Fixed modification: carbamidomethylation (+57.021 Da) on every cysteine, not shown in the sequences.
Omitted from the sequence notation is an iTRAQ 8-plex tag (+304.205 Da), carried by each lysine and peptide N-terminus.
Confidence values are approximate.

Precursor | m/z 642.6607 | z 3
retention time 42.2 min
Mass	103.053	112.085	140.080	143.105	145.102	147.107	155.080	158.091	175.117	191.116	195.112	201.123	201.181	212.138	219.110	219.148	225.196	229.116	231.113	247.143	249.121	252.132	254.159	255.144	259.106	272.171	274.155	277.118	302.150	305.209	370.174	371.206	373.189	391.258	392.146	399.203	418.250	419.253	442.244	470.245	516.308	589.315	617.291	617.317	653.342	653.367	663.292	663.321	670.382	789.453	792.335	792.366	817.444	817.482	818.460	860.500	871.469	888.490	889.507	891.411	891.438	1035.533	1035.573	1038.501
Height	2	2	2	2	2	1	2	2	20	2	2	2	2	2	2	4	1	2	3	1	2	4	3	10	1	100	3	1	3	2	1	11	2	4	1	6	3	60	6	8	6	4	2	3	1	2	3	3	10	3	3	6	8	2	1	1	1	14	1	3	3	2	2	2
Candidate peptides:
1. NPPGFAFVEFEDPR, 99%
Mass error: -1.2 ppm | Cleavages seen: 10 of 13 | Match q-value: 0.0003 | Observed mass: 1924.960 Da | Order not fixed by the main ion series: P3-G4, F10-D12
Annotation:
- 155.080: int. PG
- 158.091: y_1-NH3+
- 175.117: y_1+
- 195.112: int. PP
- 219.148: int. FV-CO
- 247.143: int. FV
- 249.121: int. EF-CO
- 252.132: int. PPG
- 254.159: y_2-H2O+
- 255.144: y_2-NH3+
- 259.106: int. EF-H2O
- 272.171: y_2+
- 277.118: int. EF
- 302.150: int. PGF
- 370.174: y_3-NH3+
- 373.189: int. PGFA
- 391.258: a_1+
- 392.146: int. FED
- 399.203: int. PPGF
- 419.253: b_1+
- 516.308: b_2+
- 653.367: b_4-NH3+
- 663.321: y_5+
- 670.382: b_4+
- 789.453: a_5+
- 792.366: y_6+
- 817.444: b_5+
- 871.469: b_6-NH3+
- 888.490: b_6+
- 891.411: y_7+
- 1035.573: b_7+
- 1038.501: y_8+

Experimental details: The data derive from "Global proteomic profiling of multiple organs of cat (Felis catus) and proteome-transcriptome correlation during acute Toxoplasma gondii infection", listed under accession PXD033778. The sample analysed here came from Felis catus. Sample details: time: 7 days post-infection. Proteins were digested with trypsin. MS instrument: TripleTOF 5600.